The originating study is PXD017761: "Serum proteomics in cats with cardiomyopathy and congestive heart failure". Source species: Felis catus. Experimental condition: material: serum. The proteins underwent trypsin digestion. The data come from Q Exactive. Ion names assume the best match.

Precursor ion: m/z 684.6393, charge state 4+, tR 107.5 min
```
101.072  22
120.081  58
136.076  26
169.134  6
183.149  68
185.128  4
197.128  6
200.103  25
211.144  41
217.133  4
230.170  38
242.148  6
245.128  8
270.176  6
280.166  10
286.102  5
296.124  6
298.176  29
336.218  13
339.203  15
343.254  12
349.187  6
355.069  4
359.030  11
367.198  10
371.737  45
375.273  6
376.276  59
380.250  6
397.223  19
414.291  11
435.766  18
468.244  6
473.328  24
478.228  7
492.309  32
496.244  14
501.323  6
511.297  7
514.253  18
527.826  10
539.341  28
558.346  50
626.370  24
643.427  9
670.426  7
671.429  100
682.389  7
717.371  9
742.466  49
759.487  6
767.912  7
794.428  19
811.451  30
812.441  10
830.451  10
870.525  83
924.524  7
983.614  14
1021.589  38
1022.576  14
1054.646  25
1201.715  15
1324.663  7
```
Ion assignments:
| m/z | ion |
|---|---|
| 671.43 | b5+ |
| 870.53 | b7+ |
| 183.15 | internal-PL-CO |
| 376.28 | y1+ |
| 120.08 | immonium F |
| 558.35 | b4+ |
| 742.47 | b6+ |
| 211.14 | internal-PL |
| 1021.59 | y7+ |
| 230.17 | cleaved tag |
| 811.45 | y5+ |
| 298.18 | internal-PLS |
| 539.34 | y2+ |
| 136.08 | immonium Y |
| 200.10 | internal-AQ |
| 1054.65 | b9+ |
| 626.37 | y3+ |
| 473.33 | a3+ |
| 101.07 | immonium Q |
| 397.22 | y5-H2O++ |
| 794.43 | y5-NH3+ |
| 514.25 | internal-PLSSE |
| 1201.72 | b10+ |
| 339.20 | internal-PIQ |
| 983.61 | b8+ |
| 343.25 | b1+ |
| 414.29 | b2+ |
| 280.17 | internal-PLS-H2O |
| 245.13 | internal-FP |
| 767.91 | y12++ |
| 511.30 | y7++ |
| 270.18 | y2++ |
| 501.32 | b3+ |
| 468.24 | internal-EPIQ |
| 242.15 | internal-QL |
| 185.13 | internal-LA |
| 217.13 | internal-FP-CO |
Top candidate: [TMT6plex]-LASGLAQLAFPLSSEPIQGSYK[TMT6plex]
Probability: 0.99
Next best: none found
Chemical formula: C120[13C]8H205N27[15N]2O36 | Mass error: -1.1 ppm | Intensity explained: 77% | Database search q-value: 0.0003